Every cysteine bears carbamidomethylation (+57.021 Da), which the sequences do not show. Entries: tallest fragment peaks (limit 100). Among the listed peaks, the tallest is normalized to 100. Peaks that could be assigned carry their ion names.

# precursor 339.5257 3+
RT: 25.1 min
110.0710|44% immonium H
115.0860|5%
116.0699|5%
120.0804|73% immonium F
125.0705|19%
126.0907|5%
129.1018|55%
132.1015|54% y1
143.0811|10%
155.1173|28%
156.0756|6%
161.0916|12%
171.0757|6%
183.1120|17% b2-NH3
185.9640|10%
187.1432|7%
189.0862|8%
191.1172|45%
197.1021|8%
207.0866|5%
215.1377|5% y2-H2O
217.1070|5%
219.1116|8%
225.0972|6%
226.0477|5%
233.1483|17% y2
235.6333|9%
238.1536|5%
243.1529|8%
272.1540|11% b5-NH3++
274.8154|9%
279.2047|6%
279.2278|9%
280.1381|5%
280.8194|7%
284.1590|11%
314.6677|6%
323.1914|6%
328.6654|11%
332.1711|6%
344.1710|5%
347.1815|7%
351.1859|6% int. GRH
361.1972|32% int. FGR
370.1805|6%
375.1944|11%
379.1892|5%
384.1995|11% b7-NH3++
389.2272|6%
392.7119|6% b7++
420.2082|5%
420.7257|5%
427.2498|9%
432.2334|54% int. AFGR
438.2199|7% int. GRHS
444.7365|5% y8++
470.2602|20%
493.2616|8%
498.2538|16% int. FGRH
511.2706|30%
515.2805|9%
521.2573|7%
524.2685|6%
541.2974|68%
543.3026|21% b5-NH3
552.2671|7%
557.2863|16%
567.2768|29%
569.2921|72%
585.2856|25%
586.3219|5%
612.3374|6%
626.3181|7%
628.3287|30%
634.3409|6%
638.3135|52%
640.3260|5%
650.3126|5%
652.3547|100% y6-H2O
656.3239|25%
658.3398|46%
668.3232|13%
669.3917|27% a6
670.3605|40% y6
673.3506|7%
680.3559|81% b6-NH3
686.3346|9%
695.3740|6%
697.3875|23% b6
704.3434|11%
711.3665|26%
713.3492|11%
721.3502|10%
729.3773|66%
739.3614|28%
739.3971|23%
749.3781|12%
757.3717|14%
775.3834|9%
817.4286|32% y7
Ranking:
* KAFGRHSTL 0.99
Modifications: none
Elemental formula: C45H73N15O12
Error: -1.0 ppm
Backbone bonds with an ion: 6 of 8
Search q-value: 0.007
Protein: Zinc finger protein 789 (ZNF789, Q5FWF6)
Residues: 320-328
Neutral mass: 1015.555 Da
Stretches of unproven order: G4-H6

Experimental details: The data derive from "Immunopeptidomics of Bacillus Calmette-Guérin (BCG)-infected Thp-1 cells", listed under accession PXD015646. PMA-differentiated THP-1 cells infected with BCG-GFP; lysis, immunoprecipitation with W6/32 (HLA class I), acid elution, RP-HPLC cleanup into two pooled fractions (odd/even); nanoLC-MS/MS on Orbitrap Fusion Lumos, HCD, searched with no enzyme specificity. Sample details: organism: Homo sapiens infected with Mycobacterium bovis BCG; strain: THP-1; material: macrophage-like cells (PMA-differentiated); treatment: infection with BCG-GFP; extract: HLA class I-bound peptides (W6/32 immunoprecipitation); fraction: pooled odd HPLC fractions. These are peptides measured without any protease digest. Instrument used: Orbitrap Fusion Lumos.